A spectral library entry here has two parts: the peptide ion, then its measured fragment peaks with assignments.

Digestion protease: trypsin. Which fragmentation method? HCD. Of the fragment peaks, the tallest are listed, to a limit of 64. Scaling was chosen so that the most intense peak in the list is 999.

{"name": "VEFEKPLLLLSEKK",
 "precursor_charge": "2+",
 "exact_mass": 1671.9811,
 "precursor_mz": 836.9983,
 "peaks": [[120.080, 110, "imm. F"], [129.101, 454, "y1-H2O"], [136.075, 105], [147.112, 180, "y1"], [175.118, 500], [178.255, 465], [187.143, 128], [200.138, 87], [201.122, 266, "a2"], [226.119, 111], [229.117, 486, "b2"], [240.132, 240], [243.107, 205], [244.164, 91], [246.181, 87], [274.120, 81], [275.205, 158, "y2"], [277.117, 197], [287.133, 89], [342.176, 108], [376.184, 316, "b3"], [393.193, 154], [400.219, 101], [413.211, 92], [435.198, 100], [448.273, 98], [459.222, 93], [477.230, 192, "a4"], [484.383, 84], [491.281, 87, "y4"], [505.228, 102, "b4"], [506.278, 119], [657.166, 124], [662.345, 129], [663.318, 116], [690.550, 158], [722.942, 163, "y12 2+"], [723.436, 195], [726.845, 122], [727.356, 99], [729.396, 103], [762.126, 106], [764.473, 149], [772.951, 98], [774.135, 94], [790.436, 84], [793.919, 117], [803.436, 255], [819.422, 191], [820.403, 188], [823.050, 106], [828.279, 85], [828.453, 171], [894.557, 108], [901.491, 211], [972.508, 112], [1040.664, 999, "y9"], [1042.679, 111], [1076.554, 277], [1168.750, 227, "y10"], [1298.808, 135], [1444.848, 115, "y12"], [1445.869, 110], [1452.684, 194]]}
Conf.: 0.99